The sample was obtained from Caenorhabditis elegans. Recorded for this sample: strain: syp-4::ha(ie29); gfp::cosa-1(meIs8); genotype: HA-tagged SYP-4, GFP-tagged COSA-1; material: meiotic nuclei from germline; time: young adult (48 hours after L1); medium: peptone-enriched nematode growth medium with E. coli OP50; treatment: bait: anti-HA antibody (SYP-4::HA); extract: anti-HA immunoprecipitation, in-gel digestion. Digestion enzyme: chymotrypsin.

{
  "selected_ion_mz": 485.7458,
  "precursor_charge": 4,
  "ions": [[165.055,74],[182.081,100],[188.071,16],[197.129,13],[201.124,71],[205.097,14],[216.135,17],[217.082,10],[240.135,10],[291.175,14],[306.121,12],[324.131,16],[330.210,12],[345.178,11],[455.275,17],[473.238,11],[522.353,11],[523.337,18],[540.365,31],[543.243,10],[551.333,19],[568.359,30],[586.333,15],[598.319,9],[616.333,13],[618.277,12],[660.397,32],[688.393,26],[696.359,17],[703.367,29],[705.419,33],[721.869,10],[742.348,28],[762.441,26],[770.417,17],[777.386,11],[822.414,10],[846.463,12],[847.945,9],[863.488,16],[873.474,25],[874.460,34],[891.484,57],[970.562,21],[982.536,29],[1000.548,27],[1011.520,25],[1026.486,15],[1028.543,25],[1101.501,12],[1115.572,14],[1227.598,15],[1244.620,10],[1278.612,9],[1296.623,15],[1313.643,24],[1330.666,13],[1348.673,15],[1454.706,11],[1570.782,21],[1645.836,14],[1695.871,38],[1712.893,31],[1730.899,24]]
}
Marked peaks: 182.081 = y1, 696.359 = y6, 455.275 = b4, 568.359 = b5, 705.419 = b6, 762.441 = b7, 891.484 = b8, 1028.543 = b9, 1115.572 = b10, 1244.620 = b11, 551.333 = b5-NH3, 688.393 = b6-NH3, 873.474 = b8-H2O, 874.460 = b8-NH3, 1011.520 = b9-NH3, 1227.598 = b11-NH3, 1313.643 = b12-H2O, 721.869 = b13-NH3++, 1570.782 = b14-H2O, 540.365 = a5, 863.488 = a8, 1000.548 = a9, 306.121 = internal HGE-H2O, 324.131 = internal HGE, 345.178 = internal ESK
Candidate peptides:
- QIRGIHGEHSESKEGIY (99%)
Modifications: none
Monoisotopic mass: 1938.9548 Da
Precursor error: -0.4 ppm
Matched intensity: 46%
Protein's organism: Caenorhabditis elegans
Order not fixed by the main ion series: Q1-G4, S12-I16